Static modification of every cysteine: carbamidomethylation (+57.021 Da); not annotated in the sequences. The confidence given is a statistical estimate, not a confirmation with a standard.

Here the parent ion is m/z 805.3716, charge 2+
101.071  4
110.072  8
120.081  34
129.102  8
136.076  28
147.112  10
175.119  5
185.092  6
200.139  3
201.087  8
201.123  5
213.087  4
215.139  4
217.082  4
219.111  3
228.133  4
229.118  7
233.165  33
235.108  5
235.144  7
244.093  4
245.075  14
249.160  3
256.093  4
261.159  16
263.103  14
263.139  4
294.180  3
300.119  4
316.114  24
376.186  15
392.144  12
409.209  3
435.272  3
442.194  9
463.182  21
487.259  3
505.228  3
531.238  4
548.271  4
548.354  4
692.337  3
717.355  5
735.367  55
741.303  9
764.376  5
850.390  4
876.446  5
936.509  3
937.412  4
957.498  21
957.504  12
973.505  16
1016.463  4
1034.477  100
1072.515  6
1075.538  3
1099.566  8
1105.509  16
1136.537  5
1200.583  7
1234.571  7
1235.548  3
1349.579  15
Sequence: IFDEAPSDPTQDFK
P(correct): 99%
Modified residues: none | Explained intensity: 69% | Bond coverage: 10 of 13 | From protein: Ubiquitin carboxyl-terminal hydrolase (usp5, Q1MT86) | Location: 359-372
Matched peaks: 1034.477 (y9), 735.367 (y6), 120.081 (immonium F), 233.165 (a2), 316.114 (DEA internal), 463.182 (FDEA internal), 261.159 (b2), 1105.509 (y10), 376.186 (b3), 1349.579 (y12), 263.103 (FD internal), 245.075 (DE internal), 392.144 (FDE internal), 147.112 (y1), 442.194 (DPTQ internal), 129.102 (y1-H2O), 201.087 (EA internal), 1234.571 (y11), 185.092 (PS internal), 235.108 (FD-CO internal), 717.355 (y6-H2O), 850.390 (y7), 1016.463 (y9-H2O), 937.412 (y8), 217.082 (DE-CO internal), 213.087 (DP internal), 300.119 (PSD internal), 101.071 (immonium Q), 244.093 (QD internal), 294.180 (y2), 505.228 (b4), 409.209 (y3)

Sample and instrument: The sample was sourced from Danio rerio. The digest was prepared with trypsin. Measurements were performed with Q Exactive as the instrument. The peak lists were processed by MaxQuant, which moves fragments of known charge to their 1+ m/z.